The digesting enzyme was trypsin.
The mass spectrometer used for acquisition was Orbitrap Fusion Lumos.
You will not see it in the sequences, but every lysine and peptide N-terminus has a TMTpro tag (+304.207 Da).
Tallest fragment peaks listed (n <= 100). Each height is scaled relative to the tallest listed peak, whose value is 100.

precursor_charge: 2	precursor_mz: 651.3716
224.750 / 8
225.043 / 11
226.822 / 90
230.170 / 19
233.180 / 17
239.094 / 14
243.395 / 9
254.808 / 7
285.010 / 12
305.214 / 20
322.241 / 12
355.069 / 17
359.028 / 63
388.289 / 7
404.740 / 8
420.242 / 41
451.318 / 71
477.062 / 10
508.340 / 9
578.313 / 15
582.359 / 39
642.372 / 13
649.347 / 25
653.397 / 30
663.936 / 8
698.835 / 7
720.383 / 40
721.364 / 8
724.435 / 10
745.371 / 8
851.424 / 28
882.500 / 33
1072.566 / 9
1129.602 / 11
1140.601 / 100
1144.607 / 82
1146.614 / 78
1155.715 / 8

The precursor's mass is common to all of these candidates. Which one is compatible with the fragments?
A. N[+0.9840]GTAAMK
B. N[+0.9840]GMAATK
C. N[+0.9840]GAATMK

The peptide is N[+0.9840]GTAAMK (A). Looking at matched b and y ions, we get 10 for A, 4 for B and 6 for C.

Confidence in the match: very high, 99%
Peak assignments:
* 305.21 = whole tag
* 420.24 = b1
* 451.32 = y1
* 578.31 = b3
* 582.36 = y2
* 642.37 = precursor-H2O²⁺
* 649.35 = b4
* 653.40 = y3
* 720.38 = b5
* 724.44 = y4
* 851.42 = b6
* 882.50 = y6